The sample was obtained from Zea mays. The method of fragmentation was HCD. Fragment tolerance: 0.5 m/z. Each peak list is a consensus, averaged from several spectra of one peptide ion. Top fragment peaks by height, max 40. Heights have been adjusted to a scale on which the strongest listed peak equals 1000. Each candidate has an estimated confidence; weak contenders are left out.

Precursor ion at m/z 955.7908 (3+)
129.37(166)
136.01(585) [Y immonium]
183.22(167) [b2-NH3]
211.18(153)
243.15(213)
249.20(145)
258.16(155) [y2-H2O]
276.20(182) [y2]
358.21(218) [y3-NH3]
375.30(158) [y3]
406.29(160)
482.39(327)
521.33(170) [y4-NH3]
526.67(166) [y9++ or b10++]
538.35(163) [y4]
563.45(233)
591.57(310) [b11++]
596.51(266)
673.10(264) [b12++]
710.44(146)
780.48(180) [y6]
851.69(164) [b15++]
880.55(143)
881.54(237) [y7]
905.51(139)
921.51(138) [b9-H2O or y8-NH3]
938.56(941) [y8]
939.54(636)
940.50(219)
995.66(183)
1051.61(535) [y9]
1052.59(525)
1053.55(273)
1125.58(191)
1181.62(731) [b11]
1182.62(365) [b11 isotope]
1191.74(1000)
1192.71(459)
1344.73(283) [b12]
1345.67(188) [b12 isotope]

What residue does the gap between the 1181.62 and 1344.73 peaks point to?
Gap 163.11: tyrosine (Y), residue mass 163.06.

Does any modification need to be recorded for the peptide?
No, none.

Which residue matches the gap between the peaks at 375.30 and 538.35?
Observed 163.05, residue mass 163.06, matched to tyrosine (Y).

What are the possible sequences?
AQGPHDEGFLEYLEDIIGTNQYVEK (confident)

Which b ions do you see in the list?
b11, b12 and b15.